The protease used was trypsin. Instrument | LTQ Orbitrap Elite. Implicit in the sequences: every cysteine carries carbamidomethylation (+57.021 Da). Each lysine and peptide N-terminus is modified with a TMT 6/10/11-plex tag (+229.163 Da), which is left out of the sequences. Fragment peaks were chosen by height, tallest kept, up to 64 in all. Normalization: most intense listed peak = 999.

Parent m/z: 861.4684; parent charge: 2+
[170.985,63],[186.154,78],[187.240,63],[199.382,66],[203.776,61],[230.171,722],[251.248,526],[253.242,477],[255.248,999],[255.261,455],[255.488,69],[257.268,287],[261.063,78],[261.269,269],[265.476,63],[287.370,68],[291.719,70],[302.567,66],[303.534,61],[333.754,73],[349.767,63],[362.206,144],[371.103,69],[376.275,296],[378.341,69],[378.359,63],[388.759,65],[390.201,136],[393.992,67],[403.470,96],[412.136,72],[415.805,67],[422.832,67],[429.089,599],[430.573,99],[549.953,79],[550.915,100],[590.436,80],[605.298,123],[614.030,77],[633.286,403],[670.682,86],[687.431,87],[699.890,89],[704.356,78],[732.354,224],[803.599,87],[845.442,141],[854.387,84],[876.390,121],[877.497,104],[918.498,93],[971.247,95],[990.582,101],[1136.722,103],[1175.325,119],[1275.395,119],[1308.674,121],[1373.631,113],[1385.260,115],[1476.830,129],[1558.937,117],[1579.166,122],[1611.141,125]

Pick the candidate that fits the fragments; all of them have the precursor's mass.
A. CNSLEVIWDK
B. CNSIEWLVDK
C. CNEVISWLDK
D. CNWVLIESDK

Best fit: C
Matched b and y ions: 3 for A, 3 for B, 7 for C and 2 for D.

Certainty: 0.98
Ions assigned: 230.171: cleaved tag; 362.206: a1; 376.275: y1; 390.201: b1; 633.286: b3; 704.356: a4; 732.354: b4; 845.442: b5; 877.497: y5; 990.582: y6